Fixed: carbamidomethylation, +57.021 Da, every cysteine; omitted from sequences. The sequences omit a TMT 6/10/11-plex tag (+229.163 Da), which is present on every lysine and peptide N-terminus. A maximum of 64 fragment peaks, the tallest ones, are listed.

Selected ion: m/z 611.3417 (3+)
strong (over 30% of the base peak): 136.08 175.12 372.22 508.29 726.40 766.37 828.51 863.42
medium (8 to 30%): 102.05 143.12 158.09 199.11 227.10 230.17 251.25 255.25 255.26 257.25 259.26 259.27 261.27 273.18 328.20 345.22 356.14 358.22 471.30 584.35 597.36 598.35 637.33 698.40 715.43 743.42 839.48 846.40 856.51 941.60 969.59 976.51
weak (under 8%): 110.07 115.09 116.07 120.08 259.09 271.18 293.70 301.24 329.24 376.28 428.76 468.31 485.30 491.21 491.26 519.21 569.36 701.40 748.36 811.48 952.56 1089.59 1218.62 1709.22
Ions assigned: 175.12 y1, 345.22 y3, 508.29 y4, 637.33 y5, 766.37 y6, 863.42 y7, 976.51 y8, 1089.59 y9, 329.24 b1, 743.42 b4, 372.22 b4 2+, 856.51 b5, 428.76 b5 2+, 969.59 b6, 485.30 b6 2+, 598.35 b8 2+, 158.09 y1-NH3, 271.18 y2-NH3, 328.20 y3-NH3, 491.26 y4-NH3, 748.36 y6-H2O, 846.40 y7-NH3, 468.31 b2-NH3, 597.36 b3-NH3, 726.40 b4-NH3, 839.48 b5-NH3, 952.56 b6-NH3, 301.24 a1, 715.43 a4, 828.51 a5, 941.60 a6, 199.11 int. PE-CO, 227.10 int. PE, 259.09 int. EE, 356.14 int. PEE, 519.21 int. PEEY, 102.05 immonium E, 136.08 immonium Y, 230.17 whole tag
Possible identities:
#1 VREELLPEEYGIR (confident)
Formula: C79[13C]4H135N20[15N]O25
Calculated monoisotopic mass: 1831.0043 Da
Precursor mass error: -0.5 ppm
Cleavages seen: 9 of 12
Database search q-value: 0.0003
Protein match: receptor protein serine/threonine kinase (MGAL_10B092902, A0A8B6GJE0)
Location: 180-192
Taxon: Mytilus galloprovincialis
Measured neutral mass: 1831.003 Da

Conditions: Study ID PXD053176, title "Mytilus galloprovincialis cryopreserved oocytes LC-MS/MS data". Species: Mytilus galloprovincialis. Sample conditions: material: oocytes; multiplexed conditions: seawater control, DMSO 1.5 M, ethylene glycol 1.5 M, each cryoprotectant with flash freezing or monitored slow freezing; fraction: 3. Proteolysis: trypsin. The measurements were made on LTQ Orbitrap Elite.